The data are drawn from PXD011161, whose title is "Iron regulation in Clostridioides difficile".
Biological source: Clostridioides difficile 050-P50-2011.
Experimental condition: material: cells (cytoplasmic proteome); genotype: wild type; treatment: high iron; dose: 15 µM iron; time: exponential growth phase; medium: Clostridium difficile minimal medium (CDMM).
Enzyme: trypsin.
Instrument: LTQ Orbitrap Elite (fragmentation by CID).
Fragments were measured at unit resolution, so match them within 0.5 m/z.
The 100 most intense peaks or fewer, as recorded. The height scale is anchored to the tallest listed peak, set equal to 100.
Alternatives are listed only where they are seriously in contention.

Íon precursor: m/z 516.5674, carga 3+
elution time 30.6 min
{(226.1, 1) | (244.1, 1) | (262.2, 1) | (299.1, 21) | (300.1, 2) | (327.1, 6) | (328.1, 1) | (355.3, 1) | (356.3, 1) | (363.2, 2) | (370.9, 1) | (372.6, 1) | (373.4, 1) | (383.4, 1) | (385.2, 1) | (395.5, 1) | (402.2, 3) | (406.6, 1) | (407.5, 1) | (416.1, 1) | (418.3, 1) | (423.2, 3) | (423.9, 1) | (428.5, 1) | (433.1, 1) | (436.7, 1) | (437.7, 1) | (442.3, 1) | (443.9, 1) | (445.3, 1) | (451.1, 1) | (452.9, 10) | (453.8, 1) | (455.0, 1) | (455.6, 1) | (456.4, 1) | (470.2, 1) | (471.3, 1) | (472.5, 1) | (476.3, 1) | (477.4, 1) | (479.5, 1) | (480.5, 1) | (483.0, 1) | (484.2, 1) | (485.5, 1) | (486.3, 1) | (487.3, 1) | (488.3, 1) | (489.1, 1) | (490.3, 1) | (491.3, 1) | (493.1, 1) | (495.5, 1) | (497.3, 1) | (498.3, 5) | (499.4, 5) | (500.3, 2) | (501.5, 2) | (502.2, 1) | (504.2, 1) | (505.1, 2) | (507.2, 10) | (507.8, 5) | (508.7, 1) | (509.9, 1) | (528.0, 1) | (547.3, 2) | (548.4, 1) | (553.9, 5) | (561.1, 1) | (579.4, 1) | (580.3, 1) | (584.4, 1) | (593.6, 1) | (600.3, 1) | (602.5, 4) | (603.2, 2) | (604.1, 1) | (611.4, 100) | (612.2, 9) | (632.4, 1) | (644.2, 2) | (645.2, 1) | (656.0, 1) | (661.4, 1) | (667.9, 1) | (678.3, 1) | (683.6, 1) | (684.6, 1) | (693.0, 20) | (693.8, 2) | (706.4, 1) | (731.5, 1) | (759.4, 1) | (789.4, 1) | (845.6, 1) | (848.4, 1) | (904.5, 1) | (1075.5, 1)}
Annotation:
y8²⁺: 452.9
y10²⁺: 553.9
y11²⁺: 611.4
y12²⁺: 693.0
b2: 327.1
a2: 299.1
Likeliest peptide: YYN(deam)SDDKNAITDK, probable
Modifications: deamidation on N3
Calculated mass: 1546.6787 Da
Error: +1.1 ppm
Bonds covered: 4 of 12
Species: Clostridioides difficile
Neutral mass: 1546.680 Da
Order taken from the database: S4-D5, D6-K13